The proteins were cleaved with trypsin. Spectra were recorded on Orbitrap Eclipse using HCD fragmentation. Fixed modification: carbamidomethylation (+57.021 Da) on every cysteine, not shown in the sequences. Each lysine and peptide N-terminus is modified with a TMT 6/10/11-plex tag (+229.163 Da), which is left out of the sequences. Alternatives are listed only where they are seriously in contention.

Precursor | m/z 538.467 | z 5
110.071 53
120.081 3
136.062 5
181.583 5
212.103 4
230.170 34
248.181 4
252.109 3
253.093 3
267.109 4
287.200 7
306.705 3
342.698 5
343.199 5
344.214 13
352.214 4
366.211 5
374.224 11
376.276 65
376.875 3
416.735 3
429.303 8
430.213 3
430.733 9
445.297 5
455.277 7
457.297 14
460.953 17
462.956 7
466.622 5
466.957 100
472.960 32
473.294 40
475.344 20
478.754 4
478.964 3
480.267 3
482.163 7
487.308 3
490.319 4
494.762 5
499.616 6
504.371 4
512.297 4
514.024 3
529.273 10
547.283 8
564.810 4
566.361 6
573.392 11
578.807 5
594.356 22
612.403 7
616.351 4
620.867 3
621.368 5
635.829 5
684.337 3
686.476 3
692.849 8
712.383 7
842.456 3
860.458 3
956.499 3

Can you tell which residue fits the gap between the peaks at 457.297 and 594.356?
Measured gap 137.059 versus residue mass 137.059: a match to histidine (H).

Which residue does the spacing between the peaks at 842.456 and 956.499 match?
The step is 114.043; asparagine (N) has residue mass 114.043 and matches it.

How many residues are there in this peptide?
18 residues in total.

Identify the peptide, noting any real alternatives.
1) NIHHEQS(ph)VNNLHNDDHVK (prob. 0.99)

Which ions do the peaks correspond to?
376.276 is y1+; 110.071 is imm(H); 230.170 is whole tag; 594.356 is b3+; 475.344 is y2+; 457.297 is b2+; 344.214 is b1+; 529.273 is b7-H3PO4++; 430.733 is b5++; 547.283 is y7++; 692.849 is b10-H3PO4++; 429.303 is a2+; 482.163 is int(HNDD); 612.403 is y3+; 566.361 is a3+; 635.829 is b9-H3PO4++; 494.762 is b6++; 578.807 is b8-H3PO4++; 366.211 is b4++; 478.754 is y6++; 267.109 is int(HE); 842.456 is y5+; 252.109 is int(HN); 253.093 is int(DH); 956.499 is y6+; 860.458 is b5+; 306.705 is y3++

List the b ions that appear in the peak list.
b1, b2, b3, b4, b5 and b6.

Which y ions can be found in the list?
y1, y2, y3, y5, y6 and y7.

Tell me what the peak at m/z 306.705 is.
At m/z 306.705: y3++, corresponding to the last 3 residues (HVK), charge 2+.